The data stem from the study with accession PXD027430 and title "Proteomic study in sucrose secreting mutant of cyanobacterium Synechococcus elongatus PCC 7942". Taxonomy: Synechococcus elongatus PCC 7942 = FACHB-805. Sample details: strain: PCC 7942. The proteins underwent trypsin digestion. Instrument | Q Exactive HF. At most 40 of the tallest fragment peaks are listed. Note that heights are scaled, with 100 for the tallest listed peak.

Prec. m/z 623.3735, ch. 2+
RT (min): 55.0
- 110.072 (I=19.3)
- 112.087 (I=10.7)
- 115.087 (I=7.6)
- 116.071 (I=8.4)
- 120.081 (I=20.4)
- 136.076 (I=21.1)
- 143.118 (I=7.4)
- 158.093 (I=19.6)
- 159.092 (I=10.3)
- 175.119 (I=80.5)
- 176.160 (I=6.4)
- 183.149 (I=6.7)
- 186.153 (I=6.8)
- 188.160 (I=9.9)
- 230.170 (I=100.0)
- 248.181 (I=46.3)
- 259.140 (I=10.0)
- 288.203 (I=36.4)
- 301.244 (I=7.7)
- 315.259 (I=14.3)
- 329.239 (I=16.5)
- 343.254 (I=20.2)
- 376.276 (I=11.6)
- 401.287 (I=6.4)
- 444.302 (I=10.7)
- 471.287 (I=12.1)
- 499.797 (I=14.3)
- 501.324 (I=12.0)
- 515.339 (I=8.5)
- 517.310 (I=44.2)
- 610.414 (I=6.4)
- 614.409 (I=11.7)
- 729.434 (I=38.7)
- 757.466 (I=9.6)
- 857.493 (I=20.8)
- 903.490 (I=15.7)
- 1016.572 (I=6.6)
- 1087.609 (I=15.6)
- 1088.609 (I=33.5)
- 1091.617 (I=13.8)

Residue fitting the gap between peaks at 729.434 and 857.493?
With a residue mass of 128.059, glutamine (Q) matches the gap of 128.059.

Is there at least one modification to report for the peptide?
Yes, specifically a TMT 6/10/11-plex tag on the N-terminus.

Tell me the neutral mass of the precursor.
In daltons, 1244.732, from (m/z − 1.00728) × 2.

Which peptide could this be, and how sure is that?
* (tmt)-LTGLDQLTR [almost certain]

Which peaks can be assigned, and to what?
imm R-NH3 112.09; y1-NH3 158.09; y1 175.12; cleaved tag 230.17; y2-NH3 259.14; a1 315.26; b1 343.25; b2 444.30; b3 501.32; y4 517.31; b4 614.41; b5 729.43; b6 857.49; y8 903.49